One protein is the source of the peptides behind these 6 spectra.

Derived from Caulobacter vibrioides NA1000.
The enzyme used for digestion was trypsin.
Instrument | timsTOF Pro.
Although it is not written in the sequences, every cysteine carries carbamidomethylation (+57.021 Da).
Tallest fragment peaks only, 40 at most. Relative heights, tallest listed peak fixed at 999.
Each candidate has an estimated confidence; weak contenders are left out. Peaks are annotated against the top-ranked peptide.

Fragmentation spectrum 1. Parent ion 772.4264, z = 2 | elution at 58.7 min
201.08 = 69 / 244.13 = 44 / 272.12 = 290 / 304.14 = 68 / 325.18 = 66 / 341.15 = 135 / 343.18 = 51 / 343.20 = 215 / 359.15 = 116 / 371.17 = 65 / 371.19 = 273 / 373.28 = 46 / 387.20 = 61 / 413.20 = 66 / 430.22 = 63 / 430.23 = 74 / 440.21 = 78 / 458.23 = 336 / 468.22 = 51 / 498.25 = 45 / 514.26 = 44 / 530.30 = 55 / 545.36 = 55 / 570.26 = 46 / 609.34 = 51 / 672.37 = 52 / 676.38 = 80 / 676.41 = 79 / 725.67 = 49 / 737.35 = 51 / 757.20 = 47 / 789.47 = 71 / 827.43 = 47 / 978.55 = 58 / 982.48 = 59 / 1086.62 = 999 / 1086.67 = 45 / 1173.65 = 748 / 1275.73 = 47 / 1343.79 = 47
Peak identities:
373.28 y3+ +ILK
545.36 y5+ +TA
676.41 y6+ +M
789.47 y7+ +L
1086.62 y10+ +PAE
1173.65 y11+ +S
1343.79 y13+ +AV
272.12 b3+ +AEA
371.19 b4+ +V
458.23 b5+ +S
440.21 b5-H2O+
737.35 b8-H2O+
244.13 a3+
343.20 a4+
Proposed sequence: AEAVSPAELMTAILK (confident)

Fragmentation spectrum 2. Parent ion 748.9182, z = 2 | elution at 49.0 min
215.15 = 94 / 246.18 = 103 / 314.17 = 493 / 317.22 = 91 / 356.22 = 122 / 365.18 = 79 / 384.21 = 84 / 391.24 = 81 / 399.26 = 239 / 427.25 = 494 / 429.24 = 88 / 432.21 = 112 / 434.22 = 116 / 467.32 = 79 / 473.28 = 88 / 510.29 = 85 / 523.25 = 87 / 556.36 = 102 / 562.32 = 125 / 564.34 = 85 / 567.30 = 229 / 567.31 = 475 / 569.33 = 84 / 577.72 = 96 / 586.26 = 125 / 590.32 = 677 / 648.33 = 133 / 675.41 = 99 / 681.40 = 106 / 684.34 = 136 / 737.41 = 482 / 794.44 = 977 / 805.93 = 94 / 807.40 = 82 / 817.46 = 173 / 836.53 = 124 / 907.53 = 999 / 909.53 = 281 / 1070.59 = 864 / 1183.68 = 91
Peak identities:
510.29 y4+
567.31 y5+ +G
737.41 y7+ +GI
794.44 y8+ +G
907.53 y9+ +L
1070.59 y10+ +Y
1183.68 y11+ +L
314.17 b3+ +AEL
427.25 b4+ +L
590.32 b5+ +Y
817.46 b8+ +LGG
562.32 a5+
Proposed sequence: AELLYLGGIGTYVK (confident)

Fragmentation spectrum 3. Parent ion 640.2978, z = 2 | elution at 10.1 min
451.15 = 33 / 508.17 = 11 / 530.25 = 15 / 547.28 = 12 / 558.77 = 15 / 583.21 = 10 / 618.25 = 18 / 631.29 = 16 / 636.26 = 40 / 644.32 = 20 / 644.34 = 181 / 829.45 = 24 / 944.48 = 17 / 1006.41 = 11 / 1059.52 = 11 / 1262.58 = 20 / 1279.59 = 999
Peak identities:
547.28 y5+
644.34 y6+ +P
829.45 y8+ +GK
944.48 y9+ +D
1059.52 y10+ +D
530.25 y10++
558.77 y11++ +G
451.15 b4+
508.17 b5+ +G
636.26 b6+ +K
1006.41 b10+
618.25 b6-H2O+
631.29 parent-H2O++
1279.59 parent+
Proposed sequence: YGDDGKPSGEVR (confident)

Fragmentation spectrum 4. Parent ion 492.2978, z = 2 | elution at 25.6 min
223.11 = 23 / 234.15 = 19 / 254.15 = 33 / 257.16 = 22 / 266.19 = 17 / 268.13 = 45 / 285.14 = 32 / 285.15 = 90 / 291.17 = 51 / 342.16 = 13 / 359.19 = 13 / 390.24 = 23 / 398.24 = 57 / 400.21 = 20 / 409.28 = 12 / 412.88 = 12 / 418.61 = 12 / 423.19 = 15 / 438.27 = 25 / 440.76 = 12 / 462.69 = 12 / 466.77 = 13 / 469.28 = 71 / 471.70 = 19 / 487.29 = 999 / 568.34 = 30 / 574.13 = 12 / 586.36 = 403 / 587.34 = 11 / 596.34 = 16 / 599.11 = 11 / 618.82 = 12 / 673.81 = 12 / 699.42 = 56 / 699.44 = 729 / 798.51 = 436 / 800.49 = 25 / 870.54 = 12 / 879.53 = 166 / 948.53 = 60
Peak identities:
234.15 y2+ +SK
291.17 y3+ +G
390.24 y4+ +V
487.29 y5+ +P
586.36 y6+ +V
699.44 y7+ +I
798.51 y8+ +V
285.15 b3+ +NAV
398.24 b4+ +I
469.28 y5-H2O+
568.34 y6-H2O+
268.13 b3-NH3+
257.16 a3+
254.15 internal PVG
409.28 internal VIVP
Proposed sequence: NAVIVPVGSK (confident)

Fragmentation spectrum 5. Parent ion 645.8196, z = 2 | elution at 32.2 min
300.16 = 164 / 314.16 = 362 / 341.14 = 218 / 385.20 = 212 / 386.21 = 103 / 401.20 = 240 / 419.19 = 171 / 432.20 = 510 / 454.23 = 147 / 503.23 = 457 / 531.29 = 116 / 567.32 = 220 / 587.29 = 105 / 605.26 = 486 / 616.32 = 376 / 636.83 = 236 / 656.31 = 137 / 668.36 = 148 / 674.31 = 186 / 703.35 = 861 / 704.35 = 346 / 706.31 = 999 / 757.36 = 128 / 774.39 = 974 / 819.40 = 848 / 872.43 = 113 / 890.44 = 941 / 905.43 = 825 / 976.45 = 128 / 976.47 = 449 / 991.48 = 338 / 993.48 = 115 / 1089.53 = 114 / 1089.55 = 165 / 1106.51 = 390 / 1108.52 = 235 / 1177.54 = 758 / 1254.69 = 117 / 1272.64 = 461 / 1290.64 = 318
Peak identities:
419.19 y3+ +EDR
605.26 y4+ +W
706.31 y5+ +T
819.40 y6+ +L
890.44 y7+ +A
991.48 y8+ +T
1106.51 y9+ +D
1177.54 y10+ +A
300.16 b3+ +IAD
401.20 b4+ +T
872.43 y7-H2O+
454.23 b5-H2O+
567.32 b6-H2O+
668.36 b7-H2O+
Proposed sequence: IADTALTWEDR (confident)
Likely co-fragmented peptide: AEIAMASIAPCR [z=2] - y3+ 432.20, y4+ 503.23, b6+ 587.29, y5+ 616.32, b7+ 674.31, y6+ 703.35, y7+ 774.39, y8+ 905.43, y9+ 976.47, y10+ 1089.55

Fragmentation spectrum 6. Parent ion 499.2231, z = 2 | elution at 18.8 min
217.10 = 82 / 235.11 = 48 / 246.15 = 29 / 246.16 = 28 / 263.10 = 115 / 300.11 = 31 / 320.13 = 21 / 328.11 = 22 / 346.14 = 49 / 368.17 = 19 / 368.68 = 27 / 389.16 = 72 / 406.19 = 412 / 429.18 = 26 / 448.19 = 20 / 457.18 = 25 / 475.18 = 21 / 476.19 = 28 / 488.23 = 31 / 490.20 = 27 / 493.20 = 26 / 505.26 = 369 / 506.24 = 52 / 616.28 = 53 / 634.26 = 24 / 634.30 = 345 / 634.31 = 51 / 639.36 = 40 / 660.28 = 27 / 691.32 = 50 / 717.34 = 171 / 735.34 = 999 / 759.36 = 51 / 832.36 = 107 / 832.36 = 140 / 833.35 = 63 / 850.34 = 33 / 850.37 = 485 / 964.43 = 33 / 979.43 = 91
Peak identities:
246.16 y2+ +AR
406.19 y3+ +C
505.26 y4+ +V
634.30 y5+ +E
735.34 y6+ +T
368.17 y6++
850.37 y7+ +D
263.10 b2+ +FD
493.20 b4+ +TE
389.16 y3-NH3+
488.23 y4-NH3+
616.28 y5-H2O+
717.34 y6-H2O+
832.36 y7-H2O+
833.35 y7-NH3+
346.14 b3-H2O+
475.18 b4-H2O+
235.11 a2+
490.20 internal TEVC
Proposed sequence: FDTEVCAR (confident)

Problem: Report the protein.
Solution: NAD-specific glutamate dehydrogenase GdhZ (gdhZ, A0A0H3C571).